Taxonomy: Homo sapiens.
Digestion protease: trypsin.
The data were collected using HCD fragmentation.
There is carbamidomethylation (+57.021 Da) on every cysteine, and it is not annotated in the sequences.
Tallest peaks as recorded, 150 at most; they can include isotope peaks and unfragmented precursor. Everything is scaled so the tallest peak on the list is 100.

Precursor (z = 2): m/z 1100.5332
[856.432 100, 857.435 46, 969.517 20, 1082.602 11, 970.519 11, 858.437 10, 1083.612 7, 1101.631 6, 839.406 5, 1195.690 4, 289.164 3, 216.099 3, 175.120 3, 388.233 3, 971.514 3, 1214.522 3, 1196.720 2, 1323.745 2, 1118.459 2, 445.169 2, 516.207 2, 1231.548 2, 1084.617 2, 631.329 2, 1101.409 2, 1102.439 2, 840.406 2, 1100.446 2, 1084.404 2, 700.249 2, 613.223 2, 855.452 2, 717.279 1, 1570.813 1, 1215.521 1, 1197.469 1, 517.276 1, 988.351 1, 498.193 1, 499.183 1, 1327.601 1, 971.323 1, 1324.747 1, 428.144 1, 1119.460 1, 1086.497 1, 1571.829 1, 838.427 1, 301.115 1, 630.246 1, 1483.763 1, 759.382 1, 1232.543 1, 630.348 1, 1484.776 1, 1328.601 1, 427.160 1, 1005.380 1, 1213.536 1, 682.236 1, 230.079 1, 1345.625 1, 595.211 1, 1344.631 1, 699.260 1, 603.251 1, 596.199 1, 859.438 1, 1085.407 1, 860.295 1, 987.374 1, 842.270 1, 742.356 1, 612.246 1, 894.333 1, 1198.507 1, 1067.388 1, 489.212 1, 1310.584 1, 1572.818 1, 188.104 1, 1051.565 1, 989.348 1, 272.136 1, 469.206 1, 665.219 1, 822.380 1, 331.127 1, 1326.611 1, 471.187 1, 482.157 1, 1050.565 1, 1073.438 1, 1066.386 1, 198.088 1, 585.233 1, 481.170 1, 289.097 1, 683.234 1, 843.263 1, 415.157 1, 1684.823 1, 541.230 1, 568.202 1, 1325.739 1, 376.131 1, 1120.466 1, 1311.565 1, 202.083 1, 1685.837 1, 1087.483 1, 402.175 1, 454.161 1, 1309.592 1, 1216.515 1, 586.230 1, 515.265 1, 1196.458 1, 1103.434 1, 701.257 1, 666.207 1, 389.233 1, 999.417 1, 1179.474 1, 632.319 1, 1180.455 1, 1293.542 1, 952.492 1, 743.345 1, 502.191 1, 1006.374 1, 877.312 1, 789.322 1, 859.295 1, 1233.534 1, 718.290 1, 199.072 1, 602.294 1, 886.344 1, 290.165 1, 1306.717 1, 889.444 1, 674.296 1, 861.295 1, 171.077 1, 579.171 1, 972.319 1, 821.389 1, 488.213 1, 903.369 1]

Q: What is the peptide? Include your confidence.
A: NTNDANSCQIIIPQNQ[Deamidated]VNR (confidence 95%)

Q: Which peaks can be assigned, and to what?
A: y7 (856.43); y7 iso1 (857.44); y8 (969.52); y9 (1082.60); y8 iso1 (970.52); y7 iso2 (858.44); y9 iso1 (1083.61); y7-17 (839.41); y10 (1195.69); y2 (289.16); b2 (216.10); y1 (175.12); y3 (388.23); y8 iso2 (971.51); b11-17 (1214.52); y11 (1323.75); b10 (1118.46); b4 (445.17); b5 (516.21); b11 (1231.55); y9 iso2 (1084.62); y7-17 iso1 (840.41); b6-17 (613.22); b7 (717.28); y13 (1570.81); b11-17 iso1 (1215.52); y4 (517.28); b9-17 (988.35); b5-18 (498.19); b5-17 (499.18); b12-17 (1327.60); y11 iso1 (1324.75); b4-17 (428.14); b10 iso1 (1119.46); y13 iso1 (1571.83); int. NDA (301.12); b6 (630.25); y12 (1483.76); y6 (759.38); b11 iso1 (1232.54); y12 iso1 (1484.78); b12-17 iso1 (1328.60); b4-18 (427.16); b9 (1005.38); b11-18 (1213.54); int. ND (230.08); b12 iso1 (1345.63); b12 (1344.63); y7 iso3 (859.44); b8-17 (860.30); b9-18 (987.37); y6-17 (742.36); b6-18 (612.25); int. SCQI (489.21); a2 (188.10); b9-17 iso1 (989.35); y2-17 (272.14); int. PQNQ[Deamidated] (469.21); int. TND (331.13); b12-18 (1326.61); b2-18 (198.09); int. CQ (289.10); int. NDAN (415.16); y11 iso2 (1325.74); int. SCQ (376.13); b10 iso2 (1120.47); int. NS (202.08); b11-17 iso2 (1216.52); int. CQII (515.27); y3 iso1 (389.23); y8-17 (952.49); b8 (877.31); b2-17 (199.07); y2 iso1 (290.17); y11-17 (1306.72); b8-17 iso1 (861.30); a5 (488.21)

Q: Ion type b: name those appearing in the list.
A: b2, b4, b5, b6, b7, b8, b9, b10, b11 and b12.

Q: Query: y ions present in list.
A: y1, y2, y3, y4, y6, y7, y8, y9, y10, y11, y12 and y13.